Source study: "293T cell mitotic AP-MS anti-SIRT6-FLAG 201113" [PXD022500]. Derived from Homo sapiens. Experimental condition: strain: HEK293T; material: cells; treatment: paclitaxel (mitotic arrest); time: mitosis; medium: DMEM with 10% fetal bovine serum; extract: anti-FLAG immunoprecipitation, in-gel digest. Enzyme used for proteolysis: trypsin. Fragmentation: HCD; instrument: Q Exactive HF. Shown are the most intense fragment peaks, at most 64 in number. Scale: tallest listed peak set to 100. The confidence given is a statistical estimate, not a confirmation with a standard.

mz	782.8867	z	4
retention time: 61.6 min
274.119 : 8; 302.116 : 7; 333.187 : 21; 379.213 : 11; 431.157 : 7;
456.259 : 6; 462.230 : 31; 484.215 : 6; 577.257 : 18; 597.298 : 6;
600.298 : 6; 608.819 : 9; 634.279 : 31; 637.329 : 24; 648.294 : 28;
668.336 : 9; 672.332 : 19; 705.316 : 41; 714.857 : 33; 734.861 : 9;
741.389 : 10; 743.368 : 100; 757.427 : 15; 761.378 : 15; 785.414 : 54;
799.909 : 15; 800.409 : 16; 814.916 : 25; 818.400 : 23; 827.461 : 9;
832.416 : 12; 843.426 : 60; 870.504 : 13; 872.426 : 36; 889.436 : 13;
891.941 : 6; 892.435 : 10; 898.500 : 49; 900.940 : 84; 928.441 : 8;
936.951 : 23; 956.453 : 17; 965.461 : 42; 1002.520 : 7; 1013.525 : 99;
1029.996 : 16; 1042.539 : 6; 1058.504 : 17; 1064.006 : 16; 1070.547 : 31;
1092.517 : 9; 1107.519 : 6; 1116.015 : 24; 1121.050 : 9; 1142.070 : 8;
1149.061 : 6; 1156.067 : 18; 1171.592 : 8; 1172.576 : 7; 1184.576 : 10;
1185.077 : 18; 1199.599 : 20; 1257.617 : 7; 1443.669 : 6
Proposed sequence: GELRDTILDWEDSLPDRDLALAD(+57.02)EASR (60%); else GELRDTILDWEDSLPDRD(+57.02)LALADEASR (5%)
Precursor neutral mass: 3127.518 Da
Peak labels, taking the likeliest candidate: 333.19 -> y3 | 462.23 -> y4 | 634.28 -> y5 | 705.32 -> y6 | 818.40 -> y7 | 889.44 -> y8 | 1002.52 -> y9 | 637.33 -> y11 2+ | 743.37 -> y13 2+ | 799.91 -> y14 2+ | 843.43 -> y15 2+ | 900.94 -> y16 2+ | 965.46 -> y17 2+ | 1058.50 -> y18 2+ | 1116.02 -> y19 2+ | 456.26 -> b4 | 672.33 -> b6 | 785.41 -> b7 | 898.50 -> b8 | 1013.53 -> b9 | 1199.60 -> b10 | 1443.67 -> b12 | 928.44 -> b16 2+ | 1064.01 -> b18 2+ | 1156.07 -> b20 2+ | 832.42 -> b22 3+ | 956.45 -> b25 3+ | 734.86 -> y13-NH3 2+ | 891.94 -> y16-H2O 2+ | 892.44 -> y16-NH3 2+ | 870.50 -> a8 | 274.12 -> internal DW-CO | 302.12 -> internal DW | 431.16 -> internal DWE | 484.22 -> internal PDRD | 597.30 -> internal PDRDL | 668.34 -> internal PDRDLA | 800.41 -> y14 2+ isotope